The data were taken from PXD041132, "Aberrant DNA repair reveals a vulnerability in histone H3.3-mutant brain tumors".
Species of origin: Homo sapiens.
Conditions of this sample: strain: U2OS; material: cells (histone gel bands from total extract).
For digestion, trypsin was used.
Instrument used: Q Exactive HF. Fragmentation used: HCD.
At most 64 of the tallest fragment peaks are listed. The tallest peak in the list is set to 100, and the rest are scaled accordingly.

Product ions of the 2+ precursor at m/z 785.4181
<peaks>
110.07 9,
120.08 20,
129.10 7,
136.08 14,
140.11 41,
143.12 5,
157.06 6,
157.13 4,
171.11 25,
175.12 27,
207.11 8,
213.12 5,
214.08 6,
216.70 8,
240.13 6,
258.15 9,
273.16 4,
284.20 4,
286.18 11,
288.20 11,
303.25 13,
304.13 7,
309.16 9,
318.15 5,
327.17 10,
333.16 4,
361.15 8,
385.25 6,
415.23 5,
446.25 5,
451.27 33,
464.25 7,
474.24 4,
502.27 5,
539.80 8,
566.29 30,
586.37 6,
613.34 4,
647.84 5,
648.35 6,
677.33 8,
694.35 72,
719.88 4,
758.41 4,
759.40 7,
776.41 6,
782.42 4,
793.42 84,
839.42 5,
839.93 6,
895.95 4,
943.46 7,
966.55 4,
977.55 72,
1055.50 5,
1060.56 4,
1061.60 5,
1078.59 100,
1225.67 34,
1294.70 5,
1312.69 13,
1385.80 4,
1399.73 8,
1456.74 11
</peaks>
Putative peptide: LGSSFTK[+56.0262]VQDYLR
Confidence: good
PTMs: propionylation on K7 | Chemical formula: C71H112N18O22 | Theoretical neutral mass: 1568.8199 Da | Precursor mass error: +1.1 ppm | Matched intensity: 75% | Cleavages seen: 12 of 12 | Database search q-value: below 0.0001 | Order not fixed by the main ion series: none
Peaks accounted for: 120.08 -> Imm-F, 136.08 -> Imm-Y, 143.12 -> a2, 171.11 -> b2, 175.12 -> y1, 240.13 -> b3-H2O, 258.15 -> b3, 284.20 -> int(K[+56.0262]V), 286.18 -> int(TK[+56.0262]), 288.20 -> y2, 327.17 -> b4-H2O, 385.25 -> int(TK[+56.0262]V), 451.27 -> y3, 474.24 -> b5-H2O, 539.80 -> y8^2, 566.29 -> y4, 613.34 -> y9^2, 647.84 -> y10-H2O^2, 648.35 -> y10-H2O^2 M+1, 677.33 -> y5-NH3, 694.35 -> y5, 719.88 -> y12-H2O^2, 759.40 -> b7-H2O, 776.41 -> precursor-H2O^2, 793.42 -> y6, 977.55 -> y7, 1078.59 -> y8, 1225.67 -> y9, 1294.70 -> y10-H2O, 1312.69 -> y10, 1399.73 -> y11, 1456.74 -> y12